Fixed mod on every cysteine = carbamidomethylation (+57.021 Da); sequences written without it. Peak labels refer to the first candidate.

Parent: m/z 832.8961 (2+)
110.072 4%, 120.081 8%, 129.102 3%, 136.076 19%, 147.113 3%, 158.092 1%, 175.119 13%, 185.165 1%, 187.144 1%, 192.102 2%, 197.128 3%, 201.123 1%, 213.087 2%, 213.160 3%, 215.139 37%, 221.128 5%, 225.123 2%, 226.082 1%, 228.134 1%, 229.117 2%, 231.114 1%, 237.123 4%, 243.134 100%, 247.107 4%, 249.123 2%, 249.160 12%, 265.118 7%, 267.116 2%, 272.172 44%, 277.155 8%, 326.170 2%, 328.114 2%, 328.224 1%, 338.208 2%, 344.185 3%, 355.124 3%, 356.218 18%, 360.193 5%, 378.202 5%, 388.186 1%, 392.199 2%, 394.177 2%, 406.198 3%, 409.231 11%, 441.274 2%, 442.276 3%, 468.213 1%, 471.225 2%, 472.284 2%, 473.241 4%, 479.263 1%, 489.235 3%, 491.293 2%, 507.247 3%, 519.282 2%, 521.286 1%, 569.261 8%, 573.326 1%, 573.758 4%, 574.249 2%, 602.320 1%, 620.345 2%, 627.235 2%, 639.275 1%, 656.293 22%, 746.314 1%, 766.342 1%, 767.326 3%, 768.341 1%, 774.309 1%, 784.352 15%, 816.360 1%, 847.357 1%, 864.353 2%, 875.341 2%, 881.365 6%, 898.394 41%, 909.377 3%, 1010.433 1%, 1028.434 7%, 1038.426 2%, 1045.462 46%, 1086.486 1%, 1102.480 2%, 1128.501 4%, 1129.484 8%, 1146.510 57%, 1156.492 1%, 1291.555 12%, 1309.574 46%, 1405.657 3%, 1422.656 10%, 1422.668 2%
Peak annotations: 175.119 -> y1 +R; 272.172 -> y2 +P; 409.231 -> y3 +H; 569.261 -> y4 +C; 656.293 -> y5 +S; 784.352 -> y6 +Q; 898.394 -> y7 +N; 1045.462 -> y8 +F; 1146.510 -> y9 +T; 573.758 -> y9(2+); 1309.574 -> y10 +Y; 1422.656 -> y11 +I; 243.134 -> b2 +LE; 356.218 -> b3 +I; 519.282 -> b4 +Y; 158.092 -> y1-NH3; 392.199 -> y3-NH3; 766.342 -> y6-H2O; 767.326 -> y6-NH3; 881.365 -> y7-NH3; 1028.434 -> y8-NH3; 1128.501 -> y9-H2O; 1129.484 -> y9-NH3; 1291.555 -> y10-H2O; 225.123 -> b2-H2O; 338.208 -> b3-H2O; 602.320 -> b5-H2O; 215.139 -> a2; 328.224 -> a3; 221.128 -> internal-TF-CO; 231.114 -> internal-TF-H2O; 237.123 -> internal-YT-CO; 247.107 -> internal-YT-H2O; 249.123 -> internal-TF; 249.160 -> internal-IY-CO; 265.118 -> internal-YT; 277.155 -> internal-IY; 360.193 -> internal-IYT-H2O; 378.202 -> internal-IYT; 388.186 -> internal-EIY-H2O; 406.198 -> internal-EIY; 507.247 -> internal-EIYT; 110.072 -> Imm-H; 120.081 -> Imm-F; 136.076 -> Imm-Y
Rank 1: LEIYTFNQSCHPR [very high]
PTMs: only the fixed ones; Monoisotopic mass: 1663.7777 Da; Explained intensity: 87%; Backbone bonds with an ion: 11 of 12; Protein: UTP--glucose-1-phosphate uridylyltransferase (LOC118277941, A0A9R0DH86); Residues: 195-207; Organism: Spodoptera frugiperda; Residues whose order the peaks leave open: L1-E2

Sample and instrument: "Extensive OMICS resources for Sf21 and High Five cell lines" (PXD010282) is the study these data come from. The study's record names Spodoptera frugiperda and Trichoplusia ni. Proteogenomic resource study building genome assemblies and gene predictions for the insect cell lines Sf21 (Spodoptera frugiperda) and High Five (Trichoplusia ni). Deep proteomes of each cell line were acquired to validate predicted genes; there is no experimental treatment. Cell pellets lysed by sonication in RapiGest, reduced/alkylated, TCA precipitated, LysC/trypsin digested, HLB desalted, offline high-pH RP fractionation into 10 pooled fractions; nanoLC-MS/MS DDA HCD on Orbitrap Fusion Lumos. Sample conditions: strain: Sf21; material: cells; extract: tryptic peptides, high pH reversed-phase prefractionated; method: MaxQuant Andromeda peak list, HCD FTMS. Proteolytic enzyme: trypsin. Fragment m/z values are singly charged equivalents where a charge could be assigned, and as recorded otherwise.